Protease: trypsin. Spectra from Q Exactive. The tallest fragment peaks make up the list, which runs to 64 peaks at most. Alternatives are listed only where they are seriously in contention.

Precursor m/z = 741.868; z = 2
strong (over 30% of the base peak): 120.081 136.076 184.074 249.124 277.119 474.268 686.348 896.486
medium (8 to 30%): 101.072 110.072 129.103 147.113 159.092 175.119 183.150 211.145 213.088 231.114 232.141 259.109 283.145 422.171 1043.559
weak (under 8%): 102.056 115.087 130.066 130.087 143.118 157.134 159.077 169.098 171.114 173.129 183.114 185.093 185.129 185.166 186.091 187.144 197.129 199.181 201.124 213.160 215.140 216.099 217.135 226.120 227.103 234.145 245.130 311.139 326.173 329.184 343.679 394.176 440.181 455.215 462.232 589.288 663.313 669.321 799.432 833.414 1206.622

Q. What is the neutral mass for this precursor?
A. 1481.721 Da, i.e. (m/z − 1.00728) × 2.

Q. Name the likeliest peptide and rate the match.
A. EFYFPLPDIEGR (confidence 0.99)

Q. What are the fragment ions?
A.
imm Y 136.08
y8 896.49
imm F 120.08
a2 249.12
b2 277.12
y6 686.35
y4 474.27
PL-CO internal 183.15
y2 232.14
y1 175.12
b2-H2O 259.11
y9 1043.56
FY-CO internal 283.15
PL internal 211.15
PD internal 213.09
b3-H2O 422.17
y7 799.43
LPD internal 326.17
b3 440.18
FP-CO internal 217.14
y6^2 343.68
FP internal 245.13
y10 1206.62
FY internal 311.14
PDIE internal 455.22
y6-NH3 669.32
a1 102.06
PD-CO internal 185.09